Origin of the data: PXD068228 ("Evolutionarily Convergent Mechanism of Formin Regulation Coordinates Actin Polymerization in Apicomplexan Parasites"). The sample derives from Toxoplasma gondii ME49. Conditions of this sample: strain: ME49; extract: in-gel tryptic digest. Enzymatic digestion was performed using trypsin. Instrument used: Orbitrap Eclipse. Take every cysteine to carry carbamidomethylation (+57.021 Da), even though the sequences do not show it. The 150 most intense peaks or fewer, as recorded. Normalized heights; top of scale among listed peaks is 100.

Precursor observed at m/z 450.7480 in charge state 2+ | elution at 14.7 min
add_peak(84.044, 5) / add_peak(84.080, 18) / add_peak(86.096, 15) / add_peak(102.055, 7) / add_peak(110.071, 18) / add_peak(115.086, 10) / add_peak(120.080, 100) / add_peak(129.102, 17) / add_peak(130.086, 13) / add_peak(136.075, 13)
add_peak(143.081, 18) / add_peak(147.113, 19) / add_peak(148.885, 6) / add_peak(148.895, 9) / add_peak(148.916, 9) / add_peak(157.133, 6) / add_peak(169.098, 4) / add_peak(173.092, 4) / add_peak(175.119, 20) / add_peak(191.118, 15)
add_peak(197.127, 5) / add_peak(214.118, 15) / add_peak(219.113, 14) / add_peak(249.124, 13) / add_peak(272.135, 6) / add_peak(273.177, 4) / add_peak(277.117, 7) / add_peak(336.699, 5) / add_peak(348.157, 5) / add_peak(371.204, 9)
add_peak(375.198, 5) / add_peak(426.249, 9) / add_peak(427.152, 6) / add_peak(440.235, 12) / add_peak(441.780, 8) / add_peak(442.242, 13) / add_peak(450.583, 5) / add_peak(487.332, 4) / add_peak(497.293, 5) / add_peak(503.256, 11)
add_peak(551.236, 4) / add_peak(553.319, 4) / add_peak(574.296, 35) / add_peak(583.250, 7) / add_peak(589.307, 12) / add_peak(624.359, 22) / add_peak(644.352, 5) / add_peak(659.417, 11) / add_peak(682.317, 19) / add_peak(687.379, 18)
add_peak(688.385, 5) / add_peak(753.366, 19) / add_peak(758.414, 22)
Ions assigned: 574.296 (y5); 758.414 (y7); 175.119 (y1); 687.379 (y6); 143.081 (b2); 86.096 (imm L/I); 214.118 (b3); 503.256 (y4); 115.086 (a2); 102.055 (imm E); 84.044 (imm E-H2O); 688.385 (y6 isotope); 375.198 (y3)
Proposed sequence: AAALAQAER
Probability: 0.99
Molecular formula: C37H65N13O13; Share of listed intensity explained: 28%; Backbone bonds with an ion: 6 of 8